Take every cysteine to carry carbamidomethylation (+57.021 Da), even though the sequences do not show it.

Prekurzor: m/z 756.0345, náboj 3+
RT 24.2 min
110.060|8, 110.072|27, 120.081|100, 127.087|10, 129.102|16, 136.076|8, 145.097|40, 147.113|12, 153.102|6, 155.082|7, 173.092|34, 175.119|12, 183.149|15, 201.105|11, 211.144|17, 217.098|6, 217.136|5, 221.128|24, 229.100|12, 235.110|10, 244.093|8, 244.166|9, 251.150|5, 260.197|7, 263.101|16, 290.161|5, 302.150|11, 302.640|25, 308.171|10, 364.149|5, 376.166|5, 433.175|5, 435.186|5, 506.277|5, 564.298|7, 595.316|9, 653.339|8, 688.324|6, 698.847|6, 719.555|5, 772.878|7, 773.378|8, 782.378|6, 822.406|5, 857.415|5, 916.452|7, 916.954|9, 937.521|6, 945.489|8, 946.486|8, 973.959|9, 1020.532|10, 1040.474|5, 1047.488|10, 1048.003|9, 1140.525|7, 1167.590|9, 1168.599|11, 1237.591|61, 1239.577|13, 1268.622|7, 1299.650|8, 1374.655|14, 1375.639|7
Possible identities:
* ATFDSTVGIHPSAAEEFVTMR (99%)
Modified residues: none; Formula: C99H152N26O33S; Backbone bonds with an ion: 12 of 20; Protein: Glutathione reductase (LOC100823986, I1IDS6); Residues: 461-481; Protein's organism: Brachypodium distachyon; Measured neutral mass: 2265.082 Da; Residues the ladder does not order: A1-T2, S5-T6, G8-I9, S12-E15, V18-M20
Matched peaks:
120.081  Imm-F
1237.591  y(11)
145.097  a(2)
173.092  b(2)
110.072  Imm-H
263.101  FD internal
1374.655  y(12)
175.119  y(1)
302.150  b(3)-H2O
1047.488  y(19)++
308.171  GIH internal
916.954  y(17)++ iso1
973.959  y(18)++
773.378  y(14)++ iso1
653.339  y(5)
772.878  y(14)++
155.082  b(2)-H2O
916.452  y(17)++
1140.525  y(10)
782.378  y(6)
506.277  y(4)
822.406  y(15)++
435.186  b(4)
364.149  TFD internal
251.150  IH internal

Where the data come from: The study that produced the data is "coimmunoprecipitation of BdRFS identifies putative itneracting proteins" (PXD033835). The sample under study is from Brachypodium distachyon. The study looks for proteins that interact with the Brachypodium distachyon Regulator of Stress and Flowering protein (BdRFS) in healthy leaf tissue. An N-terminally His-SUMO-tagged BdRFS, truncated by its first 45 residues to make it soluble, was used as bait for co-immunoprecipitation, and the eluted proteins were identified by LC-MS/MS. The sample: material: leaf; health: healthy; extract: co-immunoprecipitation eluate, in-gel trypsin digest. Proteolytic enzyme: trypsin. Spectra were recorded on Q Exactive HF using HCD fragmentation.